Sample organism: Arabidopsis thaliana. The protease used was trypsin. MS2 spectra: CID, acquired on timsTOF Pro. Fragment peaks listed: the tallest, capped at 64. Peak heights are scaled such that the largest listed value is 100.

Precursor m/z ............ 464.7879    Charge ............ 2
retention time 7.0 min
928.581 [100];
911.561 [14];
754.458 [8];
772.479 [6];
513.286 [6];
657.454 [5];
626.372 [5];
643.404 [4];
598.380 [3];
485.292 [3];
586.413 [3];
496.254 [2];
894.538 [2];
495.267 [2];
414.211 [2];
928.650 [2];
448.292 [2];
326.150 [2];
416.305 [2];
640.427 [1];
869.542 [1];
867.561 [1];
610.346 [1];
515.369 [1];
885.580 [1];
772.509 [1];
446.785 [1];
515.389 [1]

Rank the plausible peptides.
RDAAVLKR
Assignment confidence: high, 99%

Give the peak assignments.
y_3 = 416.305, y_4 = 515.369, y_5 = 586.413, y_6 = 657.454, y_7 = 772.479, b_4 = 414.211, b_5 = 513.286, b_6 = 626.372, y_6-NH3 = 640.427, b_3-NH3 = 326.150, b_5-NH3 = 496.254, a_5 = 485.292, a_6 = 598.380, p = 928.581

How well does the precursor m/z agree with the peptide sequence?
The computed m/z is 464.7880; the error is therefore -0.2 ppm.

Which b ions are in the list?
b4, b5 and b6.